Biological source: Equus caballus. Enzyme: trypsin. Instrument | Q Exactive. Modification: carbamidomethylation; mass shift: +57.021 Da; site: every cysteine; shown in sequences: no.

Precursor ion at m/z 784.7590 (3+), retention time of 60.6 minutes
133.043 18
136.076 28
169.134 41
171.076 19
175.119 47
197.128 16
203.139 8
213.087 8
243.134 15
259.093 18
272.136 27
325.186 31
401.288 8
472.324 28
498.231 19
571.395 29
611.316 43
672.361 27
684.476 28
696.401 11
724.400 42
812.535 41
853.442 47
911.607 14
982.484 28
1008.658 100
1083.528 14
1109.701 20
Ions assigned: 175.119 = y1 +R, 401.288 = y3 +LI, 472.324 = y4 +A, 571.395 = y5 +V, 684.476 = y6 +L, 812.535 = y7 +Q, 911.607 = y8 +V, 1008.658 = y9 +P, 1109.701 = y10 +T, 272.136 = b2 +RD, 498.231 = b4 +PE, 611.316 = b5 +L, 724.400 = b6 +L, 853.442 = b7 +E, 982.484 = b8 +E, 1083.528 = b9 +T, 696.401 = a6, 169.134 = internal PV-CO, 197.128 = internal PV, 213.087 = internal DP, 243.134 = internal EL, 259.093 = internal EE, 325.186 = internal PVQ, 133.043 = immonium C(cam)
Top candidate: RDPELLEETCTPVQLVALIR [high, 99%]
Mods: only the fixed ones; Chemical formula: C102H174N28O33S; Precursor mass error: +1.4 ppm; Share of listed intensity explained: 89%; Bond coverage: 16 of 19; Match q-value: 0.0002; Source protein: Multiple inositol polyphosphate phosphatase 1 (MINPP1, A0A9L0TIY7); Location: 70-89; Taxon: Equus caballus; Observed mass: 2351.255 Da; Order taken from the database: R1-D2, P3-E4